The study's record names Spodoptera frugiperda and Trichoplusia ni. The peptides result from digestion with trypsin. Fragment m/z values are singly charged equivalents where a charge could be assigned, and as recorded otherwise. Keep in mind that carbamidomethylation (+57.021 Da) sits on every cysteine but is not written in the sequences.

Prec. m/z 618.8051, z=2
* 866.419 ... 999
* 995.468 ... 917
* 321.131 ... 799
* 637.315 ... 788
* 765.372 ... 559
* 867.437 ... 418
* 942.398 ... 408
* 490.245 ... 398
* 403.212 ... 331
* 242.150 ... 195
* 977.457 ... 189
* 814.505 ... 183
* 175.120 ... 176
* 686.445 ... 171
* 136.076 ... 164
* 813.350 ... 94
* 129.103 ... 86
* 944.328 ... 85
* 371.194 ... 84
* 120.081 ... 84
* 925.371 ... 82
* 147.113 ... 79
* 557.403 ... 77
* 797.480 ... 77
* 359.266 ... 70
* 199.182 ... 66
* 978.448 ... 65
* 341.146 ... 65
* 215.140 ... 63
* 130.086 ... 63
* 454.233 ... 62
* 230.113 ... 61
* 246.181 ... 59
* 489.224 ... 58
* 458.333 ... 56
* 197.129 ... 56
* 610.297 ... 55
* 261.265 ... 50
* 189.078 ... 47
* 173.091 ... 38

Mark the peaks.
866.42 (y7), 995.47 (y8), 637.32 (y5), 765.37 (y6), 490.25 (y4), 403.21 (y3), 242.15 (b3), 977.46 (y8-H2O), 175.12 (y1), 371.19 (b4), 120.08 (imm. F), 454.23 (b5-H2O), 230.11 (int. TQ), 610.30 (precursor-NH3++)

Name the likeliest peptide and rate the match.
1. AGLETQFSPMR (confidence 99%)

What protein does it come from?
Uncharacterized protein LOC113500331 (LOC113500331, A0A7E5W884, Trichoplusia ni), residues 642 to 652.

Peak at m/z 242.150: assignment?
The ion b3 accounts for m/z 242.150: the first 3 residues (AGL), charge 1+.